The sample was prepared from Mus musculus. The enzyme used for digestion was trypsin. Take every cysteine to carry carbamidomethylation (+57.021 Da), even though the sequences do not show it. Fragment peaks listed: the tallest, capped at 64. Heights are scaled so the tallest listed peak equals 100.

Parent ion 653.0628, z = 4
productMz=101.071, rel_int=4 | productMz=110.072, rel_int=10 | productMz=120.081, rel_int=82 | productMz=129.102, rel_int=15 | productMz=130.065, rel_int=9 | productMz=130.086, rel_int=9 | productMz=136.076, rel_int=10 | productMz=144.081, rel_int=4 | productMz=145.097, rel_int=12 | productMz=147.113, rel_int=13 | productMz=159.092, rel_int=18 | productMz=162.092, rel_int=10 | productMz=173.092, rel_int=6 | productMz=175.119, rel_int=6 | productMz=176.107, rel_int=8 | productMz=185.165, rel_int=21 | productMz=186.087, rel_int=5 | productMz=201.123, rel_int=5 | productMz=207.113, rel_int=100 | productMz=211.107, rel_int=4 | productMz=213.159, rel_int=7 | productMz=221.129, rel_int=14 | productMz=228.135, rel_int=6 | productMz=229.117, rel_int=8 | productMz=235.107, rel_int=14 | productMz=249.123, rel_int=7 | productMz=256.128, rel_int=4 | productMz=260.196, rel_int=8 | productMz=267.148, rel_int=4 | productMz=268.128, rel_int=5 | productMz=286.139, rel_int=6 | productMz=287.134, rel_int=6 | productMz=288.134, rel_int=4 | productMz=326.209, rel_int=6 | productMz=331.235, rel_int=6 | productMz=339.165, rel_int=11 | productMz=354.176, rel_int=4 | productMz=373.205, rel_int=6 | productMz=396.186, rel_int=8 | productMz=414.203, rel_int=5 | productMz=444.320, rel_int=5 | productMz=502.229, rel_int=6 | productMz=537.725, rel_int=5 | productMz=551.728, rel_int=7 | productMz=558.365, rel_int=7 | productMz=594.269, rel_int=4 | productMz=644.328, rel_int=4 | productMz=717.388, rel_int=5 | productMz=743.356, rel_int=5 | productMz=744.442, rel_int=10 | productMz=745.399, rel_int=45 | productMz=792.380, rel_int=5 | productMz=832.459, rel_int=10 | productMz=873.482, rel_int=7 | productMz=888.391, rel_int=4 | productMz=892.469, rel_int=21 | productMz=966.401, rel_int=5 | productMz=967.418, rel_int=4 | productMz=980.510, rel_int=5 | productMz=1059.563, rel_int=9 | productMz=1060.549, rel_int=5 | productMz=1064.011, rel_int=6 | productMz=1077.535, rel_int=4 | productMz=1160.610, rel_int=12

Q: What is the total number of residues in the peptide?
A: It contains 21 residues.

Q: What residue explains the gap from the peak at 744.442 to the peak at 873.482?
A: Here the gap is 129.040, a match for glutamate (E) with its residue mass of 129.043.

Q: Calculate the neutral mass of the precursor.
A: By the relation M = (m/z − 1.00728) × 4, M is 2608.222 Da.

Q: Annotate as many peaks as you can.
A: 147.113 is y(1) +K; 260.196 is y(2) +I; 331.235 is y(3) +A; 444.320 is y(4) +L; 558.365 is y(5) +N; 744.442 is y(6) +W; 873.482 is y(7) +E; 1059.563 is y(8) +W; 1160.610 is y(9) +T; 1064.011 is y(17)^2+; 743.356 is y(18)^3+ +T; 792.380 is y(19)^3+ +F; 235.107 is b(2) +SF; 129.102 is y(1)-H2O; 130.086 is y(1)-NH3; 207.113 is a(2); 354.176 is a(3); 221.129 is internal FT-CO; 228.135 is internal NL; 249.123 is internal FT; 288.134 is internal TW; 101.071 is Q immonium; 110.072 is H immonium; 120.081 is F immonium; 159.092 is W immonium

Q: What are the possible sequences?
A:
#1 SFFTDDDKQDHLTWEWNLAIK, high

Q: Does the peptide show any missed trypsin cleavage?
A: 1 skipped, after K8.

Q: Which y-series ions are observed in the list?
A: y1, y2, y3, y4, y5, y6, y7, y8, y9, y17, y18 and y19.

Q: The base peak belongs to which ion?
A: m/z 207.113 is labelled a(2), which refers to the first 2 residues (SF), charge 1+, minus CO.

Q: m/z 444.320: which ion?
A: The peak at m/z 444.320 comes from y(4), that is, the last 4 residues (LAIK), charge 1+.